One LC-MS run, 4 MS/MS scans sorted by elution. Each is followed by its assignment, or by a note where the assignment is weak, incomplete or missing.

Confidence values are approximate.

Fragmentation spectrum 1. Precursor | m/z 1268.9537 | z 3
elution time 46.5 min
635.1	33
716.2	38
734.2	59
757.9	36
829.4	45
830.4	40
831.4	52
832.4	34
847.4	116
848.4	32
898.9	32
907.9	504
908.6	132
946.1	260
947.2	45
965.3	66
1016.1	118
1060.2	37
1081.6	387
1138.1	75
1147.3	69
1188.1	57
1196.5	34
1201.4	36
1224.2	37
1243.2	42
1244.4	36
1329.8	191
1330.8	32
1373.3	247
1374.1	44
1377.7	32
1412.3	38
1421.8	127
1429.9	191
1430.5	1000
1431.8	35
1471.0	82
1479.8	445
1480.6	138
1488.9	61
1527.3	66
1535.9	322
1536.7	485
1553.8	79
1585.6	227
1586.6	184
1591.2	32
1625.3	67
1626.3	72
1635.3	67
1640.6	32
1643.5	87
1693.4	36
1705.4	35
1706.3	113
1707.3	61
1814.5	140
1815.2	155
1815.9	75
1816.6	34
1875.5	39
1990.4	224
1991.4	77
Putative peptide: AEGYDVVLVNSNPATIMTDPGMADHTYIEPLTVDR
Confidence in the match: 90%
Alternatives: none found
Peak annotations:
- 1814.5: y16
- 907.9: y16^2+
- 965.3: y17^2+
- 1016.1: y18^2+
- 1081.6: y19^2+
- 1138.1: y20^2+
- 1224.2: y22^2+
- 1329.8: y24^2+
- 1373.3: y25^2+
- 1430.5: y26^2+
- 1479.8: y27^2+
- 1536.7: y28^2+
- 1585.6: y29^2+
- 1635.3: y30^2+
- 635.1: b6
- 734.2: b7
- 847.4: b8
- 1488.9: b28^2+
- 1815.9: b34^2+
- 1527.3: y28-H2O^2+
- 716.2: b7-H2O
- 1471.0: y27-H2O^2+ or y27-NH3^2+
- 1643.5: b16 or y14-NH3
- 848.4: b8 isotope

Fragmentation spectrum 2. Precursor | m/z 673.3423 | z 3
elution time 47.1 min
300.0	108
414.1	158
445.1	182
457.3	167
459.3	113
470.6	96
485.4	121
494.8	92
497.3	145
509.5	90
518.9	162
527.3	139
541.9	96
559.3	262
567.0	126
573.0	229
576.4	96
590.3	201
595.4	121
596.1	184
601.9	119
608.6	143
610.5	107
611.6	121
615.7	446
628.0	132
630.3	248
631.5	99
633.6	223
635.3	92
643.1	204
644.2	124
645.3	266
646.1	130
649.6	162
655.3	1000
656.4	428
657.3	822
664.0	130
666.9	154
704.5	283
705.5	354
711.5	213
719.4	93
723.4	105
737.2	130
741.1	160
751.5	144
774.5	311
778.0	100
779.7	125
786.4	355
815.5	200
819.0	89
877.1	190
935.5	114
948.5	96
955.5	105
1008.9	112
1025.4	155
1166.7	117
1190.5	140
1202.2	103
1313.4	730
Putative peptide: GAEAMIGSVDGILVPGGFGDR
Confidence in the match: 90%
Alternatives: none found
Peak annotations:
- 459.3: y9^2+
- 601.9: y12^2+
- 723.4: y15^2+
- 779.7: y16^2+
- 573.0: b6
- 630.3: b7
- 494.8: b11^2+
- 1313.4: b14
- 657.3: b14^2+
- 590.3: y6-H2O
- 457.3: b10-H2O^2+
- 705.5: y7 or b15^2+

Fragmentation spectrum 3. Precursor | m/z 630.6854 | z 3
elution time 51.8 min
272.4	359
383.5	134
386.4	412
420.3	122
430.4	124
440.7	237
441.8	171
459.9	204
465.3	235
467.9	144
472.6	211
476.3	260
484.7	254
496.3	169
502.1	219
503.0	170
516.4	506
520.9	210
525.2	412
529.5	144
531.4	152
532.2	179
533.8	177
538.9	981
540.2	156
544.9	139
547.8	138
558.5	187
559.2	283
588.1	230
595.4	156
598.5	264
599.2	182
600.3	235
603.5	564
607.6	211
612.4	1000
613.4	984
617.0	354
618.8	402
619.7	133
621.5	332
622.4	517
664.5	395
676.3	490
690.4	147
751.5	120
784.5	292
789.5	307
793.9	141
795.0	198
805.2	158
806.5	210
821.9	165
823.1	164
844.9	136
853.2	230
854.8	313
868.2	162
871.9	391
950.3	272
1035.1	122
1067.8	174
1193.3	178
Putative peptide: KGTPLSLIASVFNQEGTK
Confidence in the match: 40%
Alternatives: none found
Peak annotations:
- 676.3: y6
- 853.2: y16^2+
- 484.7: b10^2+
- 1067.8: b11
- 821.9: b16^2+
- 784.5: b15-H2O^2+

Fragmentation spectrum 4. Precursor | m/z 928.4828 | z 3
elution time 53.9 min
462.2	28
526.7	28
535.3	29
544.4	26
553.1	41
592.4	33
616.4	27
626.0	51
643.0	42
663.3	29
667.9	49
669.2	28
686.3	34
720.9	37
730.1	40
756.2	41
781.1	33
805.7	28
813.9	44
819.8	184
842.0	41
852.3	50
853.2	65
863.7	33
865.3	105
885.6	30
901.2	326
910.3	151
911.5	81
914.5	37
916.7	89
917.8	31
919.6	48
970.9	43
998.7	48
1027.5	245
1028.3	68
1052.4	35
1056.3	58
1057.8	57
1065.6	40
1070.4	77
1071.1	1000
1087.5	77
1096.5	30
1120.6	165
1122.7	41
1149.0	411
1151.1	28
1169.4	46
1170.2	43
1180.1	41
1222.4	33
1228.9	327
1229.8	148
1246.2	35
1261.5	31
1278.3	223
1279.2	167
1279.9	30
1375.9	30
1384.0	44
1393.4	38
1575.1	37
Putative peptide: QVVC[+57.0215]GVSGGVDSTVLAVLLHEAGVNM[+15.9949]R
Confidence in the match: 99%
Alternatives: none found
Peak annotations:
- 535.3: y4
- 592.4: y5
- 863.7: y16^2+
- 1027.5: y20^2+
- 1071.1: y21^2+
- 1120.6: y22^2+
- 1149.0: y23^2+
- 1228.9: y24^2+
- 1278.3: y25^2+
- 544.4: b5
- 819.8: y15^2+ or y24^3+

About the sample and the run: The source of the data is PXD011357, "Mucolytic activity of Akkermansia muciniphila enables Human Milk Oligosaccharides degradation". Sample source (organism): Akkermansia muciniphila ATCC BAA-835. The study asks whether Akkermansia muciniphila can grow on human milk and degrade human milk oligosaccharides using its mucin-degrading enzymes. Label-free proteomics compared cells grown in basal medium with purified mucin (15 h) against cells grown with 10% human milk (48 h), with 4 biological replicates each and each gel lane cut into three slices. Cell pellets lysed in SDS/DTT buffer by sonication; 40 µg protein run on a Bis-Tris gel, each lane cut into 3 slices, in-gel trypsin digestion; nLC-MS/MS on LTQ-Orbitrap XL, MaxQuant label-free quantification. Experimental condition: strain: Muc T (ATCC BAA-835); material: cells; genotype: wild type; medium: basal medium with 0.5% purified mucin; time: 15 h. The digesting enzyme was trypsin. Fragmentation by CID. Fragment m/z values are accurate only to about 0.5.